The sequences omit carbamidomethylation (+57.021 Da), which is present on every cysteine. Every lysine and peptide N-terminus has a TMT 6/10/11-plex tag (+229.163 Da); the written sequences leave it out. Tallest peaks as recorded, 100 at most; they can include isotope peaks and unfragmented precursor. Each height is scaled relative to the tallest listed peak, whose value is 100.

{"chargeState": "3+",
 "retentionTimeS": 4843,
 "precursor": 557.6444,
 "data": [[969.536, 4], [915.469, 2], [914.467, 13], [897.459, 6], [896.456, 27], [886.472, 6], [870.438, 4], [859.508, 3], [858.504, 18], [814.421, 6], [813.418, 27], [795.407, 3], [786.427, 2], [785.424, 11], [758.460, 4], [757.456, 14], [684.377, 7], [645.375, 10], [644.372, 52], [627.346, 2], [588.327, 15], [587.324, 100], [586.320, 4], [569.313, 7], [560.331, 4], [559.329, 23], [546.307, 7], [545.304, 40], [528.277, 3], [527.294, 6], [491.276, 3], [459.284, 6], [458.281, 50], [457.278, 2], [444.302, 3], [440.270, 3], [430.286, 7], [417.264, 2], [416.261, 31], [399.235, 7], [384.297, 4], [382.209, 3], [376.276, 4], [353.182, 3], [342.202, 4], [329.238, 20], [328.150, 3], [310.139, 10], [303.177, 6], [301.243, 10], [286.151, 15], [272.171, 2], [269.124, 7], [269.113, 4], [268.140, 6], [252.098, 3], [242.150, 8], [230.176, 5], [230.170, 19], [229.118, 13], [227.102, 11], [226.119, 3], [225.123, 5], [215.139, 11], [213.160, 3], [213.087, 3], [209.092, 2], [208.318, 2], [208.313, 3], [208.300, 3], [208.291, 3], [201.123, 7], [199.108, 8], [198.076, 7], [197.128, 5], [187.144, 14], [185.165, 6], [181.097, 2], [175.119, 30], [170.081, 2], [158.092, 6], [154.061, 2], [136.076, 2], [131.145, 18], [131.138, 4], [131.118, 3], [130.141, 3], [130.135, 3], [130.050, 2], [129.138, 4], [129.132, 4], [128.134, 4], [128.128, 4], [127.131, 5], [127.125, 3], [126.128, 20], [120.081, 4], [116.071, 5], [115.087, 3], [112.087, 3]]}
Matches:
1. VEEPETLVELQR (0.99)
PTMs: only the fixed ones | Formula: C70[13C]4H124N17[15N]O25 | Calculated mass: 1669.9090 Da | Intensity explained: 88% | Cleavages seen: 11 of 11 | Source protein: ATP synthase mitochondrial F1 complex assembly factor 2 (ATPAF2, Q8N5M1) | Location: 144-155 | Neutral mass: 1669.911 Da
Fragment assignments: b3 at 587.324; y5 at 644.372; b2 at 458.281; y4 at 545.304; y3 at 416.261; y1 at 175.119; b5 at 813.418; b6-H2O at 896.456; a3 at 559.329; tag reporter at 126.128; b1 at 329.238; cleaved tag at 230.170; y7 at 858.504; tag reporter at 131.145; b3 iso1 at 588.327; y2-NH3 at 286.151; y6 at 757.456; int(TL-CO) at 187.144; int(VE) at 229.118; b6 at 914.467; a5 at 785.424; int(TL) at 215.139; int(EP) at 227.102; y5 iso1 at 645.375; a1 at 301.243; int(PET-H2O) at 310.139; int(LQ) at 242.150; int(EP-CO) at 199.108; y3-NH3 at 399.235; b3-H2O at 569.313; int(VE-CO) at 201.123; a2 at 430.286; y4 iso1 at 546.307; b4 at 684.377; y4-H2O at 527.294; int(LV-CO) at 185.165; b6-H2O iso1 at 897.459; y2 at 303.177; a6 at 886.472; b2 iso1 at 459.284; b5 iso1 at 814.421; y1-NH3 at 158.092; int(TL-H2O) at 197.128; tag reporter at 127.131; y6 iso1 at 758.460; int(LVE) at 342.202; tag reporter at 128.128; tag reporter at 129.138; a3 iso1 at 560.331; tag reporter at 131.138; y8-H2O at 969.536; tag reporter at 128.134; tag reporter at 129.132; y7 iso1 at 859.508; tag reporter at 127.125; tag reporter at 130.141; int(LV) at 213.160; tag reporter at 130.135; int(PET) at 328.150; imm(R-NH3) at 112.087; b2-H2O at 440.270; y4-NH3 at 528.277; b5-H2O at 795.407; y3 iso1 at 417.264; b6 iso1 at 915.469; y5-NH3 at 627.346; int(EP-H2O) at 209.092; a5 iso1 at 786.427

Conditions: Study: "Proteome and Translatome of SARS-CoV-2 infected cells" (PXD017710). Derived from Homo sapiens. Sample details: run type: fraction series; material: cells; fraction: 1. Proteins were subjected to digestion with trypsin. Instrument: Q Exactive HF (fragmentation by HCD).